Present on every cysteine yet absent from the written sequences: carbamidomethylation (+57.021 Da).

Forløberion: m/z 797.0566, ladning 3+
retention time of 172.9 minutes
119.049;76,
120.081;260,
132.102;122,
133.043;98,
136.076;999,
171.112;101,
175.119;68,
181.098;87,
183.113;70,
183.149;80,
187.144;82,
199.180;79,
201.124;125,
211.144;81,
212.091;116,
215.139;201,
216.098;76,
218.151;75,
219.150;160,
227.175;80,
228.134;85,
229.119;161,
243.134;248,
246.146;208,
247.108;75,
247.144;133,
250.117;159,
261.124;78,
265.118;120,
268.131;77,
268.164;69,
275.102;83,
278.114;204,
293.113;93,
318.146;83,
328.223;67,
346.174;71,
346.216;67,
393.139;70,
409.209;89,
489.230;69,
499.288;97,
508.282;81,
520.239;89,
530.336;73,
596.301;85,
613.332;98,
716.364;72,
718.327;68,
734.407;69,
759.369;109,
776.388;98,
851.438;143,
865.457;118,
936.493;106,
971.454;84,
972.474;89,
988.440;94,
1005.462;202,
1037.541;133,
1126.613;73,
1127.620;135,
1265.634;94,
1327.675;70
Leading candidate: VTLNANYGGDPTSYATLLEYNI - 90%
Modified residues: none; Elemental formula: C107H161N25O37; Theoretical neutral mass: 2388.1485 Da; Mass error: -0.2 ppm; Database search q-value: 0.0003; Protein match: Transglutaminase-like domain-containing protein (DPMN_165243, A0A9D4EVQ6); Residues: 1278-1299; Residues the ladder does not order: V1-T2, L3-A5, G8-D10, P11-Y14, T16-E19
Ions assigned: {"132.102": "y(1)", "246.146": "y(2)", "409.209": "y(3)", "865.457": "y(7)", "936.493": "y(8)", "201.124": "b(2)", "499.288": "b(5)", "613.332": "b(6)", "776.388": "b(7)", "1005.462": "b(10)", "228.134": "y(2)-H2O", "229.119": "y(2)-NH3", "520.239": "y(4)-H2O", "183.113": "b(2)-H2O", "596.301": "b(6)-NH3", "759.369": "b(7)-NH3", "988.440": "b(10)-NH3", "278.114": "internal YGG", "328.223": "internal TLL", "393.139": "internal YGGD", "136.076": "imm. Y"}

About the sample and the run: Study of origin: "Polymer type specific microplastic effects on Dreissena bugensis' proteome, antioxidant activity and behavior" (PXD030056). In terms of species, the sample is from Dreissena rostriformis bugensis. The proteins had been digested by trypsin. For these measurements the instrument was Q Exactive HF-X.